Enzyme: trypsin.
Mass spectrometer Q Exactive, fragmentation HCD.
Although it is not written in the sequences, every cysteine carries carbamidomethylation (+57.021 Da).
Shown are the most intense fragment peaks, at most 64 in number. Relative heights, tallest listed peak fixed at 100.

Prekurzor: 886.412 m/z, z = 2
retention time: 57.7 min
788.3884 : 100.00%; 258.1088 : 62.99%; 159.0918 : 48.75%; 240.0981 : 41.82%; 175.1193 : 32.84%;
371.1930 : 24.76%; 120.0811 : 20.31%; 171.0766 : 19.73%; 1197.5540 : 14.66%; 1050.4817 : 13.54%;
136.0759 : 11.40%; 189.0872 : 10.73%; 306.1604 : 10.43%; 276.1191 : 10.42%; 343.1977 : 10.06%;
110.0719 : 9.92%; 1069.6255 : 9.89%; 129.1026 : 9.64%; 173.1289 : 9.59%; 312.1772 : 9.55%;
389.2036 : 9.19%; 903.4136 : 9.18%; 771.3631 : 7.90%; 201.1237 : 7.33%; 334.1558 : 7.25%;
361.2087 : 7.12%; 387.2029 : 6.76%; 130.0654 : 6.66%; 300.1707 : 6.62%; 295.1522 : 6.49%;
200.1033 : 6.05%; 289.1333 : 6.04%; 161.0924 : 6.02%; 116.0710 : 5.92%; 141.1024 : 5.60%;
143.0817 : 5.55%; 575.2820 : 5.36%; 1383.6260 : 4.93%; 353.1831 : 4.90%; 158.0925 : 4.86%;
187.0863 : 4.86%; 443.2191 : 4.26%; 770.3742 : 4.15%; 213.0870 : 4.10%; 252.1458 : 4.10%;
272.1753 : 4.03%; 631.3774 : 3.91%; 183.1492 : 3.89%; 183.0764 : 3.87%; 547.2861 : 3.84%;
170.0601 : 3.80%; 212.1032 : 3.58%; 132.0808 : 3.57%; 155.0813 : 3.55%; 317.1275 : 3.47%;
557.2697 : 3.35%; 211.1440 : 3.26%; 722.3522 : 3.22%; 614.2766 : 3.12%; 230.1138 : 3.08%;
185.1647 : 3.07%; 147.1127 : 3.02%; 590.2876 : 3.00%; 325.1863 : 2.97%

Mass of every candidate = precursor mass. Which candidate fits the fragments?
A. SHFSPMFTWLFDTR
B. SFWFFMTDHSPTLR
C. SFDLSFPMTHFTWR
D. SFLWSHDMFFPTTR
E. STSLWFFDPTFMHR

Option: E; peptide: STSLWFFDPTFMHR. Series b and y, matched ions: 1 for A, 1 for B, 1 for C, 1 for D and 14 for E.

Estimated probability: 99%
Assignments: immonium H at 110.0719, immonium F at 120.0811, y1-NH3 at 158.0925, immonium W at 159.0918, a2 at 161.0924, b2-H2O at 171.0766, internal-SL-CO at 173.1289, y1 at 175.1193, b2 at 189.0872, internal-SL at 201.1237, internal-DP at 213.0870, b3-H2O at 258.1088, internal-LW-CO at 272.1753, b3 at 276.1191, y2-NH3 at 295.1522, internal-LW at 300.1707, internal-WF-CO at 306.1604, y2 at 312.1772, internal-WF at 334.1558, a4 at 361.2087, b4-H2O at 371.1930, internal-SLW at 387.2029, b4 at 389.2036, y3 at 443.2191, a5 at 547.2861, b5-H2O at 557.2697, b5 at 575.2820, y4 at 590.2876, internal-PTFMH at 614.2766, b6 at 722.3522, y6-H2O at 770.3742, y6-NH3 at 771.3631, y6 at 788.3884, y7 at 903.4136, y8 at 1050.4817, y9 at 1197.5540, y10 at 1383.6260